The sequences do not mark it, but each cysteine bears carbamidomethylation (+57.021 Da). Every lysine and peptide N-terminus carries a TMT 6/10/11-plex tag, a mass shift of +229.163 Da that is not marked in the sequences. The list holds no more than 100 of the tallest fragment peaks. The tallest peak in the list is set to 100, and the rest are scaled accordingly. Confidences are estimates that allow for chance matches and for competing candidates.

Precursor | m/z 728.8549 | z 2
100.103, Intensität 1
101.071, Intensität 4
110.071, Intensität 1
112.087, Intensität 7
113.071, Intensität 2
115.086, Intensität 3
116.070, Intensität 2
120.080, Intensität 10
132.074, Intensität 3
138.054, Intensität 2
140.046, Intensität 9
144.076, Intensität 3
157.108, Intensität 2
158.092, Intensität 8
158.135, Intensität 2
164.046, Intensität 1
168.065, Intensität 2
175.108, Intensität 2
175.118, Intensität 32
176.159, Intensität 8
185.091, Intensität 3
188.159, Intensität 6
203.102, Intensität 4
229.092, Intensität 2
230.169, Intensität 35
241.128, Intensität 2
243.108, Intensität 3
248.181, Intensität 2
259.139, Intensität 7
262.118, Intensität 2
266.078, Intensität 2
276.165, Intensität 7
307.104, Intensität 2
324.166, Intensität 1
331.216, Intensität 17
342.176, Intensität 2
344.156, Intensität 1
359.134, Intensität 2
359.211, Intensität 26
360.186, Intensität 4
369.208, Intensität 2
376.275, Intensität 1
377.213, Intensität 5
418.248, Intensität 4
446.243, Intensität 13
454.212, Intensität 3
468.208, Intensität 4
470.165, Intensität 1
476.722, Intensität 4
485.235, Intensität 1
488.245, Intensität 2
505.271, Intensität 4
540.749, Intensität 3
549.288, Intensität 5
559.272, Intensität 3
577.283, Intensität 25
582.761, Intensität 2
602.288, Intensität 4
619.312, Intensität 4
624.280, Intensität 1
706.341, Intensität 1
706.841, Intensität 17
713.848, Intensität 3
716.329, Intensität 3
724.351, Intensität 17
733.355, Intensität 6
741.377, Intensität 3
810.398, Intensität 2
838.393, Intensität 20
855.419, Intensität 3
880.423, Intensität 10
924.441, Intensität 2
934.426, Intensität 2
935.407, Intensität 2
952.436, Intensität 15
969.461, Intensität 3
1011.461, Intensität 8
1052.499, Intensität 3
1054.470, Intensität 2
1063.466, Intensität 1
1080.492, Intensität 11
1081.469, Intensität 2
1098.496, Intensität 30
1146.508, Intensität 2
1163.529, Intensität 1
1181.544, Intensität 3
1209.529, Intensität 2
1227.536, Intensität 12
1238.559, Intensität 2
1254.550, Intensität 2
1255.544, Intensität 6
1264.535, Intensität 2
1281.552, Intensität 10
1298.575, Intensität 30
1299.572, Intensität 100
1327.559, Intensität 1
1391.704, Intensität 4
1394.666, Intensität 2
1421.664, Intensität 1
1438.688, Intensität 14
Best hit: ESMFNNQTTR, almost certain
Precursor mass error: -1.8 ppm
Matched intensity: 56%
Backbone bonds with an ion: 9 of 9
Source protein: protein kinase C (NEMVEDRAFT_v1g93932, A7RUL8)
Location: 364-373
Peak labels: imm Q (101.071); imm R-NH3 (112.087); imm F (120.080); y1-H2O (157.108); y1-NH3 (158.092); int. TT-CO (175.108); y1 (175.118); int. TT-H2O (185.091); int. TT (203.102); int. NN (229.092); whole tag (230.169); int. NQ (243.108); y2-NH3 (259.139); int. FN (262.118); y2 (276.165); a1 (331.216); int. NQT (344.156); b1 (359.211); y3-NH3 (360.186); y3 (377.213); a2 (418.248); b2 (446.243); y4-NH3 (488.245); y4 (505.271); y9-H2O++ (540.749); a3 (549.288); b3-H2O (559.272); b3 (577.283); y5-NH3 (602.288); y5 (619.312); b4-H2O (706.341); y6-NH3 (716.329); b4 (724.351); y6 (733.355); a5 (810.398); b5 (838.393); y7 (880.423); a6 (924.441); b6-H2O (934.426); b6-NH3 (935.407); b6 (952.436); y8 (1011.461); a7 (1052.499); b7-NH3 (1063.466); b7 (1080.492); y9-NH3 (1081.469); y9 (1098.496); b8-H2O (1163.529); b8 (1181.544)

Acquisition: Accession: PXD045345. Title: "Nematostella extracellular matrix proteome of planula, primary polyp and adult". The specimen is from Nematostella vectensis. The sample: material: decellularized mesoglea (extracellular matrix). Digestion: trypsin. Which instrument? Q Exactive.